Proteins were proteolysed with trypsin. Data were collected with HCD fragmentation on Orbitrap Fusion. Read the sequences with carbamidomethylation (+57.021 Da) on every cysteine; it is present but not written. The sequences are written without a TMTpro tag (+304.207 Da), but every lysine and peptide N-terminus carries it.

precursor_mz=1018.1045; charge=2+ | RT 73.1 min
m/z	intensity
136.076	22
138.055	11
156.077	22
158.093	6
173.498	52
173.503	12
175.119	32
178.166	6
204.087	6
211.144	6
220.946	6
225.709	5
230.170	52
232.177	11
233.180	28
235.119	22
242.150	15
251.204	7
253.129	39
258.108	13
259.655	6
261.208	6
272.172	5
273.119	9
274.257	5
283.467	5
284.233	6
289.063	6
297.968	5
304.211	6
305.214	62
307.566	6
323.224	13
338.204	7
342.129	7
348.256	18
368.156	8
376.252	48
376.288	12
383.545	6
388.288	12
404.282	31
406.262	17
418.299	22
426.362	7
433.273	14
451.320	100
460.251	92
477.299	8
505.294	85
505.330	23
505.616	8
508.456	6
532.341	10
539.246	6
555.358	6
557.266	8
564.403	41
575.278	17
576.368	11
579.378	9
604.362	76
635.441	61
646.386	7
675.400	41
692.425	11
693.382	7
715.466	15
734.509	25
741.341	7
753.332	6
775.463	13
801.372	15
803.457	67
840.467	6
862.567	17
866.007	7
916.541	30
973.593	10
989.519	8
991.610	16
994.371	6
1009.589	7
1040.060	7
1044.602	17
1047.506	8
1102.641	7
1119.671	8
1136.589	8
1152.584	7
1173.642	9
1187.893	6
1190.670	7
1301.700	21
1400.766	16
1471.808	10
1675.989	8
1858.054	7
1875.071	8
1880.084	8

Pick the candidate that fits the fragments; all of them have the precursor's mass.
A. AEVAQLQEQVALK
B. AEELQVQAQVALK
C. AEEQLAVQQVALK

Answer: A, AEVAQLQEQVALK. Per candidate, the matched b and y ions number 18 for A, 11 for B and 11 for C.

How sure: 99%
Peak labels:
mz,ion
451.320,y1
564.403,y2
635.441,y3
734.509,y4
862.567,y5
991.610,y6
1119.671,y7
376.252,b1
505.294,b2
604.362,b3
675.400,b4
803.457,b5
916.541,b6
1044.602,b7
1173.642,b8
1301.700,b9
1400.766,b10
1471.808,b11
973.593,y6-H2O
1102.641,y7-NH3
348.256,a1
477.299,a2
576.368,a3
775.463,a5
1009.589,precursor-NH3++
242.150,internal QL
258.108,internal QE
305.214,tag ion
Apparently also in the isolation window: VQNVEDFVPEDGLDR (2+, m/z 1018.51): y1 175.119, y4 460.251, b2 532.341, y5 575.278, b3 646.386, y7 801.372, b6 989.519, y9 1047.506, b7 1136.589